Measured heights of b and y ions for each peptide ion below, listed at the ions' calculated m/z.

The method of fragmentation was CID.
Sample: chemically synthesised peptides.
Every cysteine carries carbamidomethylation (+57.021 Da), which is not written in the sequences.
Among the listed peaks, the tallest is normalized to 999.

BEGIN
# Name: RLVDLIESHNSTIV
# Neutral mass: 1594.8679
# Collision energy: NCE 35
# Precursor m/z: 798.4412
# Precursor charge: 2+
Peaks
231.170(2) "y2"
270.192(6) "b2"
332.218(2) "y3"
369.261(27) "b3"
379.196(2) "y7++"
419.250(3) "y4"
420.253(1) "b7++"
463.769(3) "b8++"
484.288(370) "b4"
500.259(14) "y9++"
532.298(85) "b9++"
533.293(15) "y5"
589.320(352) "b10++"
597.372(83) "b5"
632.836(453) "b11++"
670.352(84) "y6"
683.360(619) "b12++"
710.456(302) "b6"
720.391(7) "y13++"
739.902(999) "b13++"
757.384(196) "y7"
839.499(409) "b7"
886.427(136) "y8"
926.531(156) "b8"
999.511(52) "y9"
1063.589(244) "b9"
1112.595(195) "y10"
1177.632(38) "b10"
1227.622(31) "y11"
1264.664(15) "b11"
1326.690(10) "y12"
1365.712(7) "b12"
1439.774(4) "y13"
1478.796(1) "b13"
END

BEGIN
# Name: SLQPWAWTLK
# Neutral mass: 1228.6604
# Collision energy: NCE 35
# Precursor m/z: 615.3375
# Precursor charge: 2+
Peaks
201.123(43) "b2"
260.197(6) "y2"
309.684(1) "y5++"
329.182(147) "b3"
361.245(69) "y3"
402.724(14) "y6++"
426.235(5) "b4"
451.250(12) "y7++"
515.279(370) "y8++"
547.324(65) "y4"
571.821(3) "y9++"
618.361(3) "y5"
683.351(39) "b6"
804.440(15) "y6"
869.430(27) "b7"
901.493(999) "y7"
970.478(3) "b8"
1029.552(71) "y8"
1083.562(11) "b9"
END

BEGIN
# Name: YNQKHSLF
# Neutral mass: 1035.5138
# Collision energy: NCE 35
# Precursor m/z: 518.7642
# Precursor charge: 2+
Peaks
166.086(48) "y1"
252.134(23) "y4++"
278.114(128) "b2"
279.170(84) "y2"
316.182(10) "y5++"
336.167(17) "b5++"
366.202(19) "y3"
379.683(78) "b6++"
380.211(40) "y6++"
406.172(51) "b3"
436.225(999) "b7++"
437.233(189) "y7++"
503.261(99) "y4"
534.267(10) "b4"
631.356(100) "y5"
671.326(14) "b5"
758.358(101) "b6"
759.415(160) "y6"
871.442(58) "b7"
873.458(28) "y7"
END

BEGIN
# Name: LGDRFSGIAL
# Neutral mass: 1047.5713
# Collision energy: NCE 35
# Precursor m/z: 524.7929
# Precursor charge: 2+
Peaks
171.113(6) "b2"
203.139(303) "y2"
286.140(13) "b3"
295.158(3) "b5++"
316.223(11) "y3"
367.185(5) "b7++"
373.245(31) "y4"
423.727(164) "b8++"
442.241(30) "b4"
459.246(999) "b9++"
460.277(24) "y5"
468.251(25) "y9++"
589.309(37) "b5"
607.345(10) "y6"
676.341(54) "b6"
733.363(49) "b7"
763.446(12) "y7"
846.447(801) "b8"
878.473(6) "y8"
917.484(215) "b9"
935.495(15) "y9"
END

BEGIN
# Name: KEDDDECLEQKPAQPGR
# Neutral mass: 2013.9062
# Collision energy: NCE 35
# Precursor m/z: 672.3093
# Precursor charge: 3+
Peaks
229.130(1) "y4++"
232.140(1) "y2"
258.145(13) "b2"
264.648(1) "y5++"
302.116(1) "b5++"
313.174(35) "y6++"
329.193(86) "y3"
366.638(3) "b6++"
373.172(28) "b3"
377.222(26) "y7++"
441.251(26) "y8++"
446.653(5) "b7++"
457.252(28) "y4"
488.199(47) "b4"
503.195(5) "b8++"
505.773(15) "y9++"
528.289(37) "y5"
562.315(17) "y10++"
567.716(12) "b9++"
603.226(49) "b5"
625.342(999) "y6"
631.746(11) "b10++"
642.330(70) "y11++"
695.793(9) "b11++"
706.851(153) "y12++"
732.268(38) "b6"
744.320(8) "b12++"
753.437(87) "y7"
764.365(223) "y13++"
779.838(7) "b13++"
821.878(185) "y14++"
843.867(32) "b14++"
879.392(352) "y15++"
881.495(57) "y8"
892.299(55) "b7"
892.394(55) "b15++"
920.905(11) "b16++"
943.913(628) "y16++"
1005.383(96) "b8"
1010.538(29) "y9"
1123.622(7) "y10"
1134.426(143) "b9"
1262.484(134) "b10"
1283.652(2) "y11"
1390.579(16) "b11"
1412.695(2) "y12"
1487.632(1) "b12"
1527.722(1) "y13"
1558.669(6) "b13"
END